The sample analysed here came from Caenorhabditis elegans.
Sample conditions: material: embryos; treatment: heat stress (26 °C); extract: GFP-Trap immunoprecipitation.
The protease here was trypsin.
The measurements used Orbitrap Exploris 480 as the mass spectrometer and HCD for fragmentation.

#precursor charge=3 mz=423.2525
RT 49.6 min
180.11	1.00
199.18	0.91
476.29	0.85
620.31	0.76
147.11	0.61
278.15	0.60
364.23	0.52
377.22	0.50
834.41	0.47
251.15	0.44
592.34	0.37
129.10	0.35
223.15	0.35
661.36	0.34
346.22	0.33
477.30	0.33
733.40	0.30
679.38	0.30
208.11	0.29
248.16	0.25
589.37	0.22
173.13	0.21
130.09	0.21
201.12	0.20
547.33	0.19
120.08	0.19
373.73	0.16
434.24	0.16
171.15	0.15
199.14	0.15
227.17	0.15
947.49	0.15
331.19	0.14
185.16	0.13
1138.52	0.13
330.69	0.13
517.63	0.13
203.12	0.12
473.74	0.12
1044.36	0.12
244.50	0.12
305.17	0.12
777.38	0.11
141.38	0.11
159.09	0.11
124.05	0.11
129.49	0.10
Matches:
1. HILLDSLVVMK [0.99]
Calculated monoisotopic mass: 1266.7370 Da; Precursor mass error: -1.0 ppm; Backbone bonds with an ion: 8 of 10; Protein: Eukaryotic translation initiation factor 3 subunit H (eif-3.H, O01974); Location: 14-24; Taxon: Caenorhabditis elegans
Interpreted peaks:
* 129.10 = y1-H2O
* 130.09 = y1-NH3
* 147.11 = y1
* 171.15 = internal VV-CO
* 173.13 = internal SL-CO
* 199.14 = internal VV
* 199.18 = internal IL-CO
* 201.12 = internal SL
* 223.15 = a2
* 227.17 = internal IL
* 251.15 = b2
* 278.15 = y2
* 346.22 = b3-H2O
* 364.23 = b3
* 377.22 = y3
* 476.29 = y4
* 589.37 = y5
* 592.34 = b5
* 661.36 = b6-H2O
* 679.38 = b6